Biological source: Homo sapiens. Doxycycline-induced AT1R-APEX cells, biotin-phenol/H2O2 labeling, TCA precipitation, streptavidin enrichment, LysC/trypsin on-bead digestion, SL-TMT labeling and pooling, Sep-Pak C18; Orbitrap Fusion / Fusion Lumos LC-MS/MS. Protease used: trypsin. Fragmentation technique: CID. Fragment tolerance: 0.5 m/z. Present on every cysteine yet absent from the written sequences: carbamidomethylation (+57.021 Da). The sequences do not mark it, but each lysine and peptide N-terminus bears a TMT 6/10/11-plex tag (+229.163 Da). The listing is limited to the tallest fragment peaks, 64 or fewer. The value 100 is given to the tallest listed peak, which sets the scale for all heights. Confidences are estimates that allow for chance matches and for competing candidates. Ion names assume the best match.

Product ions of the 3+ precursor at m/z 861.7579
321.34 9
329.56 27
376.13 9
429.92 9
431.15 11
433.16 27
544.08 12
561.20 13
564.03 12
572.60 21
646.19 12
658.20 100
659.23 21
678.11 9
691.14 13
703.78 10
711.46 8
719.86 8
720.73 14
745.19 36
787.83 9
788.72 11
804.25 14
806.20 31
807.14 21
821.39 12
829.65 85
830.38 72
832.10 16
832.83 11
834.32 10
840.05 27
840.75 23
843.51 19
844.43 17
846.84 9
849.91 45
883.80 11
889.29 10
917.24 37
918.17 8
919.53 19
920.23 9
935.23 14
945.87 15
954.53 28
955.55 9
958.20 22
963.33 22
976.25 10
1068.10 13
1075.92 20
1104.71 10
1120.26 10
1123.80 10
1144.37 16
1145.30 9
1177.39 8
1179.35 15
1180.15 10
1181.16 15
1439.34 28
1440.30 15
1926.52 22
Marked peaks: y(4)(2+) at 329.56 | y(1) at 376.13 | b(2) at 429.92 | y(2) at 433.16 | y(3)-NH3 at 544.08 | y(3) at 561.20 | b(4) or b(12)(2+) at 646.19 | y(4) at 658.20 | y(4) isotope at 659.23 | y(11)(2+) at 703.78 | b(13)(2+) at 719.86 | b(5) at 745.19 | y(6) at 830.38 | b(6) at 832.10 | b(7) at 889.29 | y(17)(2+) at 920.23 | b(18)-H2O(2+) at 954.53 | b(8)-H2O at 958.20 | b(18)(2+) at 963.33 | b(8) at 976.25 | b(20)(2+) at 1075.92 | b(21)(2+) at 1104.71 | b(10) at 1120.26 | b(11) at 1177.39
Top hit: LSSEVSGSGSGNFGEEGN(+0.98)PQGK
Posterior probability: 55%
Alternative assignments: LSSEVSGSGSGN(+0.98)FGEEGNPQGK (prob. 35%)
Protein match: Insulin receptor substrate 4 (IRS4, O14654) | Measured neutral mass: 2582.252 Da